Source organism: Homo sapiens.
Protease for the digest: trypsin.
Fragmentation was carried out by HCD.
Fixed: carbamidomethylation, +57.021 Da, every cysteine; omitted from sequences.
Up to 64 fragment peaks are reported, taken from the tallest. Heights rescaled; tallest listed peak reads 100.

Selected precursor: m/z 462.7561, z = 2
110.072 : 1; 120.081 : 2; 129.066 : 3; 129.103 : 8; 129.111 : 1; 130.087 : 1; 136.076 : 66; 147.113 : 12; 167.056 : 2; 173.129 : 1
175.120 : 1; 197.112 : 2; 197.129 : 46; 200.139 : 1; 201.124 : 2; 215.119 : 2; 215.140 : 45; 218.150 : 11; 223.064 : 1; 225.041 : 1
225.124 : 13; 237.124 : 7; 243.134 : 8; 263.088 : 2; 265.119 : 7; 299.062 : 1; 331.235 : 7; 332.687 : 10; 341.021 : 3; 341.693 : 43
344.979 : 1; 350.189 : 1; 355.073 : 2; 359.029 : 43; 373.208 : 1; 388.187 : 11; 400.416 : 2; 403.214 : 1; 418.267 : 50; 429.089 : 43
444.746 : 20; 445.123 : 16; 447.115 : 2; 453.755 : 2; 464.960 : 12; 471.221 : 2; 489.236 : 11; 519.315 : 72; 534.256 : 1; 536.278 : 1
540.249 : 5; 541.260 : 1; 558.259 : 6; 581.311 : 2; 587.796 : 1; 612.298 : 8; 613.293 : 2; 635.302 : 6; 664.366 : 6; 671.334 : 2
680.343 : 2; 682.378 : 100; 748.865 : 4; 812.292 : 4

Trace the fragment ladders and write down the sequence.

The uncharged mass of the precursor at m/z 462.7561 (2+) is 923.498 Da.

y ladder (C-terminus first), start = water + proton (19.018):
y1 147.113: +128.095 = K
y2 218.150: +71.037 = A
y3 331.235: +113.085 = L/I
y4 418.267: +87.032 = S
y5 519.315: +101.048 = T
y6 682.378: +163.063 = Y
From the final y ion to the whole peptide (MH+): 242.13 = possibly E + L/I, or K + N (order not shown)

Reading, N- to C-terminus: [242.13]YTSLAK (unresolved stretches are given as masses). L is written for L/I.

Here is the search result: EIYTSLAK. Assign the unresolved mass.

Gap 242.13 -> EI (242.127)
Total: 923.496 Da calculated, 923.498 Da from the precursor.

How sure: very high
Fragment matches: 129.103 (y1-H2O); 130.087 (y1-NH3); 136.076 (Imm-Y); 147.113 (y1); 200.139 (y2-H2O); 201.124 (y2-NH3); 215.140 (a2); 218.150 (y2); 225.124 (b2-H2O); 237.124 (internal-YT-CO); 243.134 (b2); 265.119 (internal-YT); 331.235 (y3); 332.687 (y6-H2O++); 341.693 (y6++); 373.208 (internal-TSLA); 388.187 (b3-H2O); 418.267 (y4); 453.755 (precursor-H2O++); 489.236 (b4-H2O); 519.315 (y5); 664.366 (y6-H2O); 682.378 (y6)